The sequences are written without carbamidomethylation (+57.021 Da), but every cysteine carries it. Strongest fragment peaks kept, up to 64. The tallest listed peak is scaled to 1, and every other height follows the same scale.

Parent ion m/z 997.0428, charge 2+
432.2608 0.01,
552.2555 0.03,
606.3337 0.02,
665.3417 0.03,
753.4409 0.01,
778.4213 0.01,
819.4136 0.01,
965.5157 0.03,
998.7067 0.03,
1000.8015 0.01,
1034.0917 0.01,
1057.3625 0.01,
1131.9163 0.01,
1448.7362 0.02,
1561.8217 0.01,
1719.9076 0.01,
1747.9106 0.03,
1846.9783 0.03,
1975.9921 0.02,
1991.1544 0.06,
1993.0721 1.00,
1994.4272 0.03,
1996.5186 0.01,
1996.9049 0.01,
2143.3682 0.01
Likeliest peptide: HDWLILHIPDAHLWVK
Match probability: 90%
Formula: C97H141N25O21; Calculated monoisotopic mass: 1992.0734 Da; Share of listed intensity explained: 83%; Bonds covered: 9 of 15; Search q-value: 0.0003; Protein: Small ribosomal subunit protein mS29 (Dap3, Q9ER88); Protein positions: 141-156; Observed mass: 1992.071 Da; Residues whose order the peaks leave open: H1-L4, H7-I8, P9-D10, A11-H12
Peak annotations:
432.2608 0.01 y3,
552.2555 0.03 b4,
606.3337 0.02 ?,
665.3417 0.03 b5,
753.4409 0.01 y6,
778.4213 0.01 b6,
819.4136 0.01 ?,
965.5157 0.03 y8,
998.7067 0.03 ?,
1000.8015 0.01 ?,
1034.0917 0.01 ?,
1057.3625 0.01 ?,
1131.9163 0.01 ?,
1448.7362 0.02 b12,
1561.8217 0.01 b13,
1719.9076 0.01 a14,
1747.9106 0.03 b14,
1846.9783 0.03 b15,
1975.9921 0.02 ?,
1991.1544 0.06 ?,
1993.0721 1.00 p,
1994.4272 0.03 ?,
1996.5186 0.01 ?,
1996.9049 0.01 ?,
2143.3682 0.01 ?

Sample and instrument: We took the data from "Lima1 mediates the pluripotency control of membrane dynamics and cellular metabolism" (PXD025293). Taxon: Mus musculus. Conditions of this sample: treatment: proximity-dependent biotinylation of Lima1 interactors; extract: anti-biotin antibody enrichment of biotinylated peptides. Protein cleavage by trypsin. MS used: timsTOF Pro. The peak lists were processed by MaxQuant, which moves fragments of known charge to their 1+ m/z.